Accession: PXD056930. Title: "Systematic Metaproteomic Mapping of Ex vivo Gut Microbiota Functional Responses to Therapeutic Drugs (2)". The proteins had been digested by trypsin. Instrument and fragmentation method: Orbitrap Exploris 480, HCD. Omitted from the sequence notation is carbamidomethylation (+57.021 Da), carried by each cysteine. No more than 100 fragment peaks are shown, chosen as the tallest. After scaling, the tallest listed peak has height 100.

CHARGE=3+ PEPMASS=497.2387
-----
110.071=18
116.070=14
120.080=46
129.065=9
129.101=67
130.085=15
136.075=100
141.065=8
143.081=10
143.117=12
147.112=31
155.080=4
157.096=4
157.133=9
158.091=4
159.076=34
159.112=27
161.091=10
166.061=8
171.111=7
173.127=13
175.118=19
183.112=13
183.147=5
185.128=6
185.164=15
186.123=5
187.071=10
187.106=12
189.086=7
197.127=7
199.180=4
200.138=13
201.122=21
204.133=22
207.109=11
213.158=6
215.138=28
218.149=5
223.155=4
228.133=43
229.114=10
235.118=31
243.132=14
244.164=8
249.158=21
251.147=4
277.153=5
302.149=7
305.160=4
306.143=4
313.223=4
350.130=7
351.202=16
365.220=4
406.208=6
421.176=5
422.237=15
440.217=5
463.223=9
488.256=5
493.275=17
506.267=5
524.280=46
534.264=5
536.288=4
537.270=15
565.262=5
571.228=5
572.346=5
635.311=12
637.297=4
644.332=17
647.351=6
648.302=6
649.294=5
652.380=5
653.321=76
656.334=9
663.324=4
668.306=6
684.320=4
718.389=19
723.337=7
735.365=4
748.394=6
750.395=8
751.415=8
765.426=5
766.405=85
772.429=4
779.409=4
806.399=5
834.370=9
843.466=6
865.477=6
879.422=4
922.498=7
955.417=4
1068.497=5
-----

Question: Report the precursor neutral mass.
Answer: The m/z less the proton mass (1.00728), all multiplied by 3, is 1488.694 Da.

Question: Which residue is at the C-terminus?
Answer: K (lysine).

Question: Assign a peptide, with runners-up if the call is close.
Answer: {"DAPHLDGQYAAFGK": 0.99}

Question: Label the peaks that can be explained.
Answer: 110.071 imm. H, 120.080 imm. F, 129.101 y1-H2O, 130.085 y1-NH3, 136.075 imm. Y, 147.112 y1, 159.076 a2, 186.123 y2-H2O, 187.071 b2, 187.106 y2-NH3, 204.133 y2, 306.143 int. YAA, 351.202 y3, 421.176 b4, 422.237 y4, 493.275 y5, 506.267 a5, 534.264 b5, 649.294 b6, 656.334 y6, 834.370 b8

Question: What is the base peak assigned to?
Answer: The ion observed at m/z 136.075 is imm. Y. It represents the immonium ion of tyrosine.

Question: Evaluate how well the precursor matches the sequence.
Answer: The error is -3.7 ppm relative to the theoretical m/z of 497.2405.